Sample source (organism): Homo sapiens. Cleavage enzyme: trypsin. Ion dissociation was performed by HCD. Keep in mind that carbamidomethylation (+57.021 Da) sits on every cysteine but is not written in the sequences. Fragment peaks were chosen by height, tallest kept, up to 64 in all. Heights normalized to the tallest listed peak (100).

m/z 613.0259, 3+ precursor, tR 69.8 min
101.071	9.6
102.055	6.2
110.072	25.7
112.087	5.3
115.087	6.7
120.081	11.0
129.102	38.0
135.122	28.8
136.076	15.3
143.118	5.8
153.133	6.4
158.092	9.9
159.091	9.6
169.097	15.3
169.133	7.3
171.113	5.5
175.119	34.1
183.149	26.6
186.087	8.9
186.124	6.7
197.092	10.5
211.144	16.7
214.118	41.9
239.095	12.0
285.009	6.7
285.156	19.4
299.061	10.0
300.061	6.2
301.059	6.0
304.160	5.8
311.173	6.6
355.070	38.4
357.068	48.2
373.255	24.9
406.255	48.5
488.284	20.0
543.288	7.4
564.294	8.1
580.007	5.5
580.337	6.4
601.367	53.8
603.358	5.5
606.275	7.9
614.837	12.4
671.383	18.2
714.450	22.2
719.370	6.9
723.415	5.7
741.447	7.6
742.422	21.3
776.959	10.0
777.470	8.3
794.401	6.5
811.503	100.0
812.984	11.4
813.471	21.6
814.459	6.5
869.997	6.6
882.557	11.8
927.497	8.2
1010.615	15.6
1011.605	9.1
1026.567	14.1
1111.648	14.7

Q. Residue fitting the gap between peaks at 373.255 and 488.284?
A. Observed difference: 115.029. Matching residue: aspartate (D). Residue mass: 115.027.

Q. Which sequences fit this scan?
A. VNAAKNKTGAAPIIDVVR [secure]

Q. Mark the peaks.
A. {"112.09": "imm. R-NH3", "158.09": "y1-NH3", "169.10": "int AP", "175.12": "y1", "183.15": "int PI-CO", "186.09": "int NA", "186.12": "a2", "197.09": "b2-NH3", "211.14": "int PI", "214.12": "b2", "285.16": "b3", "373.26": "y3", "406.26": "y7(2+)", "488.28": "y4", "580.01": "y17(3+)", "580.34": "y17(3+) isotope", "601.37": "y5", "714.45": "y6", "741.45": "y14(2+)", "776.96": "y15(2+)", "811.50": "y7", "1026.57": "b11", "1111.65": "y11"}